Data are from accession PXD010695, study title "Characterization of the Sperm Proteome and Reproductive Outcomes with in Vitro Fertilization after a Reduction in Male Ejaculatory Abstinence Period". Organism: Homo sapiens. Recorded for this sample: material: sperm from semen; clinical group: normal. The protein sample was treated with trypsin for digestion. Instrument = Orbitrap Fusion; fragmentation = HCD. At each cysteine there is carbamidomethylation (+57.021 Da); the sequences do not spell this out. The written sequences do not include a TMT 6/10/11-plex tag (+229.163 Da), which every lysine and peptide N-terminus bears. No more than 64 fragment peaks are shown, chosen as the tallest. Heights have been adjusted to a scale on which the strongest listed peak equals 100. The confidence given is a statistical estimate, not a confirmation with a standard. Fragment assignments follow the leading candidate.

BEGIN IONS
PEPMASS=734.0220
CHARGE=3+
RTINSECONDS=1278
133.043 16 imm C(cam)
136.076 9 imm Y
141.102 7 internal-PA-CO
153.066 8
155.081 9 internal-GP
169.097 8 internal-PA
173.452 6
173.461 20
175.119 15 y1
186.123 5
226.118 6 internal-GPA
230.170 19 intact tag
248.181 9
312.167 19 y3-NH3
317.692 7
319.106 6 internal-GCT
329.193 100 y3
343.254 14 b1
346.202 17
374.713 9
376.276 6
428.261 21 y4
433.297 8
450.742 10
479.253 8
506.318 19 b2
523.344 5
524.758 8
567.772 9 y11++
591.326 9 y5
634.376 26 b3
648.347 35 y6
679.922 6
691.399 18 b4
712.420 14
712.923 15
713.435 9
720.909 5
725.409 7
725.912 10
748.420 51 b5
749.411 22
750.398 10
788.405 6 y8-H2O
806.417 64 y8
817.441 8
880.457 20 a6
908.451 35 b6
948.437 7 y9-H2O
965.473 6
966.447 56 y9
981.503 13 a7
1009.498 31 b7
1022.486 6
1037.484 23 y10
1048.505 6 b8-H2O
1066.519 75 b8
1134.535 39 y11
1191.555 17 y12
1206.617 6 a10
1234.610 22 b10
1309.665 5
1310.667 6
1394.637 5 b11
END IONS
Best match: LYQGGCTGPACGTGYVPGR (confidence 99%)
PTMs: only the fixed ones; Chemical formula: C91[13C]4H147N26[15N]O29S2; Calculated mass: 2199.0404 Da; Cleavages seen: 16 of 18; Source protein: Heat shock 70 kDa protein 1-like (HSPA1L, P34931); Taxon: Homo sapiens; Observed mass: 2199.044 Da